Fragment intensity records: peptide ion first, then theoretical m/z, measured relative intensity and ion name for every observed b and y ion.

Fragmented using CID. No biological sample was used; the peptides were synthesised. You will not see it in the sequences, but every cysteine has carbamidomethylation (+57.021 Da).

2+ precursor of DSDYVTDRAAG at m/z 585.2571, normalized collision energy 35
"218.11","1.00" <y3> / "318.09","6.00" <b3> / "374.21","7.00" <y4> /
"426.71","1.00" <y8++> / "476.70","4.00" <b8++> / "481.16","12.00" <b4> /
"484.23","4.00" <y9++> / "489.24","9.00" <y5> / "512.22","26.00" <b9++> /
"527.74","2.00" <y10++> / "547.74","100.00" <b10++> / "590.29","12.00" <y6> /
"681.27","5.00" <b6> / "689.36","21.00" <y7> / "796.30","3.00" <b7> /
"852.42","6.00" <y8> / "952.40","6.00" <b8> / "967.45","2.00" <y9> /
"1023.44","18.01" <b9>

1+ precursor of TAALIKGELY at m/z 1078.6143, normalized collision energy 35
"357.21","6.35" <b4> / "470.30","11.11" <b5> / "598.39","3.17" <b6> /
"609.32","19.04" <y5> / "655.41","6.35" <b7> / "722.41","6.35" <y6> /
"784.46","28.56" <b8> / "835.49","3.17" <y7> / "897.54","100.00" <b9> /
"906.53","4.76" <y8>

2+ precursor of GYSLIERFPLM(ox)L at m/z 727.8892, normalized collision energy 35
"279.14","13.00" <y2> / "308.12","5.00" <b3> / "392.22","3.00" <y3> /
"421.21","7.00" <b4> / "483.76","3.00" <b8++> / "489.27","70.02" <y4> /
"517.79","3.00" <y8++> / "532.28","3.00" <b9++> / "534.29","13.00" <b5> /
"574.33","4.00" <y9++> / "588.82","9.00" <b10++> / "617.85","11.00" <y10++> /
"636.34","42.99" <y5> / "662.34","87.01" <b11++> / "663.33","68.02" <b6> /
"699.38","13.00" <y11++> / "792.44","29.00" <y6> / "819.44","47.00" <b7> /
"921.49","58.01" <y7> / "966.50","100.00" <b8> / "1034.57","33.01" <y8> /
"1063.56","4.00" <b9> / "1147.65","4.00" <y9> / "1176.64","29.00" <b10> /
"1234.69","2.00" <y10>

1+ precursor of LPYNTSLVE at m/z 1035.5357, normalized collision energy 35
"374.21","3.57" <b3> / "488.25","14.28" <b4> / "589.30","23.80" <b5> /
"662.34","3.57" <y6> / "676.33","32.15" <b6> / "789.41","41.67" <b7> /
"825.40","10.71" <y7> / "888.48","100.00" <b8> / "922.45","9.52" <y8>